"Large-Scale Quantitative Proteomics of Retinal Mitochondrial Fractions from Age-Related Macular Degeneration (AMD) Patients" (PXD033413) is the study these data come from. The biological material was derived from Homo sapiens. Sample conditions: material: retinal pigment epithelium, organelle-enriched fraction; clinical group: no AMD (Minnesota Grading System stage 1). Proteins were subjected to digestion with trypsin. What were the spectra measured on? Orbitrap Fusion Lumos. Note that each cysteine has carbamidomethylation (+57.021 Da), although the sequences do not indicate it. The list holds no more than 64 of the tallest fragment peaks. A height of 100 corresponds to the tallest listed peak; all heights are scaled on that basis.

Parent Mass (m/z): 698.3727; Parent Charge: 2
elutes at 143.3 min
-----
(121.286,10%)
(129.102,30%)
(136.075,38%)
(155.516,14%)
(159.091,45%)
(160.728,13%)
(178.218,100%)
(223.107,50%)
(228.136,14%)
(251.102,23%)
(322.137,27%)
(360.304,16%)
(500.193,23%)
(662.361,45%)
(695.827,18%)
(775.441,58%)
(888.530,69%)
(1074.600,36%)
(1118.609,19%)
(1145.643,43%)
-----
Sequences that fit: {"SYAWLLSWLTR": "very strong, 99%"}
Calculated mass: 1394.7347 Da
Mass error: -2.7 ppm
Matched intensity: 63%
Cleavages seen: 5 of 10
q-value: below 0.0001
Source protein: Mitochondrial chaperone BCS1 (BCS1L, Q9Y276)
Neutral mass: 1394.731 Da
Order taken from the database: S1-Y2, S7-R11
Explained peaks: y5 662.361, y6 775.441, y7 888.530, y8 1074.600, y9 1145.643, b2 251.102, b3 322.137, a2 223.107, Imm-Y 136.075, Imm-W 159.091